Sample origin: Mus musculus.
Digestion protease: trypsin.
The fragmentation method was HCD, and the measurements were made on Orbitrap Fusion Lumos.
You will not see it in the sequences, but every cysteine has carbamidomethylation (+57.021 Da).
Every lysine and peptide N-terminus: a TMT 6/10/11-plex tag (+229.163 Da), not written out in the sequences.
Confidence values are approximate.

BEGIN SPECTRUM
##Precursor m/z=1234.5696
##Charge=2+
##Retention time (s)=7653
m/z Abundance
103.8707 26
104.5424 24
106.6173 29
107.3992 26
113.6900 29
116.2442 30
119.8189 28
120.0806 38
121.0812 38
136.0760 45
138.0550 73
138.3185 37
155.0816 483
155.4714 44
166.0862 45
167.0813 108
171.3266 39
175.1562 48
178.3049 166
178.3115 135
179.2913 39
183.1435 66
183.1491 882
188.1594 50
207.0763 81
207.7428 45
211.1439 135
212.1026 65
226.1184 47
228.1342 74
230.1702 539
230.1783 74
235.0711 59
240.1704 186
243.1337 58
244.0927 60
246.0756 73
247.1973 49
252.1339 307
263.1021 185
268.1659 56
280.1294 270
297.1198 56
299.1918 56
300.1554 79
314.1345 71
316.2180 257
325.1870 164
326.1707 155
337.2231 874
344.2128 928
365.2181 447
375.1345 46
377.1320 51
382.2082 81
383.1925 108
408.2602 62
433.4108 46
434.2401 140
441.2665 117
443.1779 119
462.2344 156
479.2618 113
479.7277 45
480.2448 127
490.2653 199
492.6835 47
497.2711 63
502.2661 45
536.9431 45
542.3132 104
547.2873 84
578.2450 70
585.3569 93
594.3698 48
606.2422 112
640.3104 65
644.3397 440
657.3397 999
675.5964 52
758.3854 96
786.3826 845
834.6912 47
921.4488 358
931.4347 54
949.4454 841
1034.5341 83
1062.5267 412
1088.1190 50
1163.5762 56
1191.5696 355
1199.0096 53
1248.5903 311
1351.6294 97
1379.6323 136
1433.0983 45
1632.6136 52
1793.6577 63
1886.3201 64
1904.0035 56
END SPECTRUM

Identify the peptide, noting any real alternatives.
NPTDEYLEGMMNEAPGPINF, probability 99%

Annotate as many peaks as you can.
b4: 657.3397
b1: 344.2128
int PI-CO: 183.1491
b5: 786.3826
b6: 949.4454
whole tag: 230.1702
int PG: 155.0816
int PGPI: 365.2181
y6: 644.3397
b7: 1062.5267
a6: 921.4488
b8: 1191.5696
b9: 1248.5903
int PGP: 252.1339
y2: 280.1294
a1: 316.2180
y4: 490.2653
y2-NH3: 263.1021
int PIN: 325.1870
b10: 1379.6323
int PI: 211.1439
int PTDE: 443.1779
b2: 441.2665
int PGPIN: 479.2618
int PTDEY: 606.2422
b3: 542.3132
a5: 758.3854
y5: 547.2873
a7: 1034.5341
int GPIN: 382.2082
int LEG: 300.1554
int IN: 228.1342
int PTD: 314.1345
b4-NH3: 640.3104
int NE: 244.0927
int LE: 243.1337
int GPI: 268.1659
a8: 1163.5762
b6-H2O: 931.4347
int MMN: 377.1320
int APG: 226.1184
int MNE: 375.1345
y1: 166.0862
Y immonium: 136.0760
F immonium: 120.0806

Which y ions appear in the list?
y1, y2, y4, y5 and y6.